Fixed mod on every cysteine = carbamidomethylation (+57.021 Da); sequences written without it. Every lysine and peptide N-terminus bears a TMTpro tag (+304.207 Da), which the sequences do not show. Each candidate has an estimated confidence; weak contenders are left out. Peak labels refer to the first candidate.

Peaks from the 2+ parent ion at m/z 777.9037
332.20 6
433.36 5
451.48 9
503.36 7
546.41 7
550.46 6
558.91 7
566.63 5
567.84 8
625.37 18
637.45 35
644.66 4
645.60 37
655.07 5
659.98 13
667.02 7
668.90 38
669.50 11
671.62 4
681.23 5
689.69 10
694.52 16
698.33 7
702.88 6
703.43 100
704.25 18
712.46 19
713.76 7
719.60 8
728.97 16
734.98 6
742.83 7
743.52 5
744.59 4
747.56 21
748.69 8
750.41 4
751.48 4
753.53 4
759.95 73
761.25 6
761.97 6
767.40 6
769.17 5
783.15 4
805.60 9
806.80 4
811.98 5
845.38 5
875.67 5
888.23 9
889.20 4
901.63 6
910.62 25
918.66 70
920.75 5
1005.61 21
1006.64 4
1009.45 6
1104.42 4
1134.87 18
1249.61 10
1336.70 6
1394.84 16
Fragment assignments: b1 at 433.36, b2 at 546.41, y5 at 550.46, y6 at 637.45, b3 at 645.60, y7 at 750.41, precursor-H2O^2 at 769.17, b4 at 805.60, b5-NH3 at 901.63, y8 at 910.62, b5 at 918.66, b6 at 1005.61, b6 13C at 1006.64, y9 at 1009.45, b7 at 1134.87, b8 at 1249.61, b9 at 1336.70
Best match: QIVCISEDSSL
Assignment confidence: 0.99
Molecular formula: C59[13C]7H112N14[15N]2O24S | Intensity explained: 33% | Backbone bonds with an ion: 9 of 10 | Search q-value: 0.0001 | Residues the ladder does not order: S10-L11

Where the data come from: The analysed material came from Mus musculus. The protease here was trypsin. The spectra come from Orbitrap Eclipse, and fragmentation was by CID. Fragments were measured at unit resolution, so match them within 0.5 m/z.